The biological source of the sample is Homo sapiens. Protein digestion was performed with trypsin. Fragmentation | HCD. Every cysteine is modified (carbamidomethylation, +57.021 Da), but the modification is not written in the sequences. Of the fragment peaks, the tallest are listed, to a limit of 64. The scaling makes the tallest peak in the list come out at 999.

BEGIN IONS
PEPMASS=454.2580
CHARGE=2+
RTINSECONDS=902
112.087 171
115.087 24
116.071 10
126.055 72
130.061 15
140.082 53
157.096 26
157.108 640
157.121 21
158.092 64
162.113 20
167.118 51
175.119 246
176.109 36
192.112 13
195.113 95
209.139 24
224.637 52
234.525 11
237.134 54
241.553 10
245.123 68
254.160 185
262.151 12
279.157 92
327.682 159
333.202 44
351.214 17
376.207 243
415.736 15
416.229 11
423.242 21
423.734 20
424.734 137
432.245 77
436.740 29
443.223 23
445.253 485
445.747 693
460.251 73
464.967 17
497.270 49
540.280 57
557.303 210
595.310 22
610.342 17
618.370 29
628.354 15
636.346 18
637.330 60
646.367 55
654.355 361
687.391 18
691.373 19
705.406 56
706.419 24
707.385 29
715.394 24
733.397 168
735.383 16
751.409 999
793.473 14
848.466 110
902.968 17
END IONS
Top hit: RPPPPTSR
Certainty: 99%
Modified residues: none; Elemental formula: C39H66N14O11; Theoretical neutral mass: 906.5035 Da; Error: -2.3 ppm; From protein: Carnosine N-methyltransferase (CARNMT1, Q8N4J0)
Fragment assignments: 112.087 -> Imm-R-17 | 157.108 -> y1-18 | 158.092 -> y1-17 | 167.118 -> internal PP-28 | 175.119 -> y1 | 195.113 -> internal PP | 224.637 -> b4(2+) | 237.134 -> b2-17 | 245.123 -> y2-17 | 254.160 -> b2 | 262.151 -> y2 | 279.157 -> y5(2+) | 327.682 -> y6(2+) | 333.202 -> b3-18 | 351.214 -> b3 | 376.207 -> y7(2+) | 443.223 -> y4-17 | 445.253 -> prec-18(2+) | 445.747 -> prec-17(2+) | 460.251 -> y4 | 540.280 -> y5-17 | 557.303 -> y5 | 618.370 -> a6 | 628.354 -> b6-18 | 636.346 -> y6-18 | 637.330 -> y6-17 | 646.367 -> b6 | 654.355 -> y6 | 705.406 -> a7 | 715.394 -> b7-18 | 733.397 -> b7 | 751.409 -> y7